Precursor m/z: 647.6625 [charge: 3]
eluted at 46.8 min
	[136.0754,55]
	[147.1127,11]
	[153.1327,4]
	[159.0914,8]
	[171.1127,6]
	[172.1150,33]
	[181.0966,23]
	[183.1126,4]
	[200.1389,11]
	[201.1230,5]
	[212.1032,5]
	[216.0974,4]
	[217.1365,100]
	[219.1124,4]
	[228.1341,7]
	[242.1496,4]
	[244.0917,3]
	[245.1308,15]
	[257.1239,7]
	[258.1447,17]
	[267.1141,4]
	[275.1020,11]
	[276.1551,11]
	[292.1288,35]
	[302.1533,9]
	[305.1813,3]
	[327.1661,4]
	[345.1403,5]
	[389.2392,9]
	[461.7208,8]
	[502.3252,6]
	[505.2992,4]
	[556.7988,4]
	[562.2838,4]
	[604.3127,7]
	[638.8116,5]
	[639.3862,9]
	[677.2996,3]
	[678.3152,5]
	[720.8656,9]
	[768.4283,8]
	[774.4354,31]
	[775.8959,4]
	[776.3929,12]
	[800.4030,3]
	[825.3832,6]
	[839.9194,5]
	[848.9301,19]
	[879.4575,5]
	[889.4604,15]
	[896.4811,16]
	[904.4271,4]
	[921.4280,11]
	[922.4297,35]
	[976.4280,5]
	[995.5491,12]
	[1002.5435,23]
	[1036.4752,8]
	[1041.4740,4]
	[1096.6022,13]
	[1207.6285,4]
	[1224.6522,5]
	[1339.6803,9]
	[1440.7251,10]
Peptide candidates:
* MIGAQTDQTVQEHLIEK	secure, 99%
Mods: none; Chemical formula: C82H137N23O29S; Mass error: -0.9 ppm; Share of listed intensity explained: 51%; Bonds covered: 14 of 16; Source protein: Exportin-1 (XPO1, O14980); Protein positions: 640-656; Taxon: Homo sapiens
Fragment assignments: 147.1127 = y1; 171.1127 = int(IG); 183.1126 = int(TV-H2O); 200.1389 = int(VQ-CO); 201.1230 = int(TV); 216.0974 = int(DQ-CO); 217.1365 = a2; 228.1341 = int(VQ); 242.1496 = int(IGA); 244.0917 = int(DQ); 245.1308 = b2; 257.1239 = int(GAQ); 258.1447 = y2-H2O; 276.1551 = y2; 302.1533 = b3; 345.1403 = int(QTD); 389.2392 = y3; 502.3252 = y4; 604.3127 = y10-NH3++; 639.3862 = y5; 720.8656 = y12++; 768.4283 = y6; 775.8959 = y13-H2O++; 776.3929 = y13-NH3++; 839.9194 = y15-H2O++; 848.9301 = y15++; 879.4575 = y7-NH3; 896.4811 = y7; 995.5491 = y8; 1096.6022 = y9; 1207.6285 = y10-NH3; 1224.6522 = y10; 1339.6803 = y11; 1440.7251 = y12

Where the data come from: This sample is of Homo sapiens origin. Sample conditions: strain: HCA2-hTert; material: primary fibroblasts; genotype: ATG7 knockout; treatment: heavy SILAC labeling (13C6 Arg, 13C6 Lys); time: 4 days of labeling; medium: SILAC MEM with 15% dialyzed FBS; setting: confluent quiescent culture. The fragmentation method was HCD.